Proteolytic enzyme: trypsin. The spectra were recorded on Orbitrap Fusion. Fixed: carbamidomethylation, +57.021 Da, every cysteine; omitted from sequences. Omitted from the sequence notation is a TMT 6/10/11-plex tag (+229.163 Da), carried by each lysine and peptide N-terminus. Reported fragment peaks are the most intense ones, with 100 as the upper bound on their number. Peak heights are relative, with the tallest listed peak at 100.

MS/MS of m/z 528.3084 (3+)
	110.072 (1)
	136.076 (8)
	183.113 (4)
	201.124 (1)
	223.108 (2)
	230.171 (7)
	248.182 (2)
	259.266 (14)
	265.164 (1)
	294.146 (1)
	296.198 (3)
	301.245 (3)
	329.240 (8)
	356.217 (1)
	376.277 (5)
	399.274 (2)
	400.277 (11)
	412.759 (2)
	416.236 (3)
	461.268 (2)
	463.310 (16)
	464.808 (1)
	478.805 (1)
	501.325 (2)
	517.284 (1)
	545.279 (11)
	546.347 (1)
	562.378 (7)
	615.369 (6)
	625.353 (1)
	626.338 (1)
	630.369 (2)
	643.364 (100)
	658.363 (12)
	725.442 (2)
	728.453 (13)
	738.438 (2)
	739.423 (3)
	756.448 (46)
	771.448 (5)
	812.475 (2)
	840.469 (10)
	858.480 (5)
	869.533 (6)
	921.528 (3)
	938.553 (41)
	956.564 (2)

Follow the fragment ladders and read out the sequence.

Precursor m/z 528.3084, charge 3+, neutral mass 1581.903 Da.

With water plus a proton (19.018) as the starting point, the y ladder from the C-terminus reads:
y1 376.277: +357.259 = K(+229.16)
y2 463.310: +87.033 = S
y3 562.378: +99.068 = V
y4 725.442: +163.064 = Y
y5 812.475: +87.033 = S
MH+ - last y ion: 770.44 = a stretch that the mass alone does not identify

Stepping through the b ions from the N-terminus, beginning from a proton (1.007):
b 416.236: +415.229 = a gap (could be W, or A + D, or E + G, after taking off the terminal +229.16, in either order)
b 545.279: +129.043 = E
b 658.363: +113.084 = L/I
b 771.448: +113.085 = L/I
b 858.480: +87.032 = S

Combined: {415.229}ELLSYVSK. These steps give only the mass of each gap. Any L could be I.

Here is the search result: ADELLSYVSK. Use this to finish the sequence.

Gap 415.229 -> [+229.1629]-AD (415.227)
The whole peptide comes to 1581.902 Da, against 1581.903 measured.

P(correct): 99%
Fragment ions:
136.08: imm(Y)
230.17: intact tag
356.22: int ELL
376.28: y1
416.24: b2
463.31: y2
517.28: a3
545.28: b3
562.38: y3
630.37: a4
658.36: b4
725.44: y4
771.45: b5
812.48: y5
840.47: b6-H2O
858.48: b6